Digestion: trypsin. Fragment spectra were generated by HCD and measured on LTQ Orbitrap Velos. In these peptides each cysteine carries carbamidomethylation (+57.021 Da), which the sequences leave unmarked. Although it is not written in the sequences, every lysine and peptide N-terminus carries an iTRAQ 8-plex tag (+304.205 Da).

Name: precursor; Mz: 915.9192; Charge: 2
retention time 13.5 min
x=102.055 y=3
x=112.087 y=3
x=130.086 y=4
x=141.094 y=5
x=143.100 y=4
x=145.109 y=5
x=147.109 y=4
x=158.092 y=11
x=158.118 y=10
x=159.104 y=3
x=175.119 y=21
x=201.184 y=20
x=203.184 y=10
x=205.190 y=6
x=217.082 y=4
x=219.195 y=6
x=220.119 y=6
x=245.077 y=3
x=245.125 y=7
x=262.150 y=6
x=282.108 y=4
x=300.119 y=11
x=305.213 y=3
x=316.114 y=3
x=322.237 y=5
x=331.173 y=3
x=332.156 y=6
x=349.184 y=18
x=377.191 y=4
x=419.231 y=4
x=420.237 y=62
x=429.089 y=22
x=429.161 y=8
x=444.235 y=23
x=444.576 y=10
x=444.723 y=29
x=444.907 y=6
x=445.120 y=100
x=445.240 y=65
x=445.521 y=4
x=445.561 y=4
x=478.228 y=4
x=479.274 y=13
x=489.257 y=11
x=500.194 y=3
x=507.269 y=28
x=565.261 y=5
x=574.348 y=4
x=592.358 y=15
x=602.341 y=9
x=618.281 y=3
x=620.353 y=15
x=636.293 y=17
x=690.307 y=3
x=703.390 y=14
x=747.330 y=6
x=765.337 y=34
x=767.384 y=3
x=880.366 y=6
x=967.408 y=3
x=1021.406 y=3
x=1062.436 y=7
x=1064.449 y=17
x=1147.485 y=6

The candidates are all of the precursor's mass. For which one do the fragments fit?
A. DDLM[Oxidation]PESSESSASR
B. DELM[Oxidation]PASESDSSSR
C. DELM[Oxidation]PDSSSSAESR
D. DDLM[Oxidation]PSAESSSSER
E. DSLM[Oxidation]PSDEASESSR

DSLM[Oxidation]PSDEASESSR, listed as E. b and y ions that find a matching peak: 5 for A, 4 for B, 4 for C, 4 for D and 14 for E.

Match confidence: 99%
Labelled peaks: 102.055: immonium E | 112.087: immonium R-NH3 | 158.092: y1-NH3 | 175.119: y1 | 217.082: SE internal | 245.077: DE internal | 245.125: y2-NH3 | 262.150: y2 | 282.108: PSD-H2O internal | 300.119: PSD internal | 305.213: intact tag | 316.114: DEA internal | 331.173: y3-H2O | 332.156: y3-NH3 | 349.184: y3 | 420.237: b1 | 429.161: PSDE internal | 478.228: y4 | 479.274: a2 | 489.257: b2-H2O | 500.194: PSDEA internal | 507.269: b2 | 565.261: y5 | 592.358: a3 | 602.341: b3-H2O | 618.281: y6-H2O | 620.353: b3 | 636.293: y6 | 703.390: b4-CH4SO | 747.330: y7-H2O | 765.337: y7 | 767.384: b4 | 880.366: y8 | 967.408: y9 | 1064.449: y10 | 1147.485: y11-CH4SO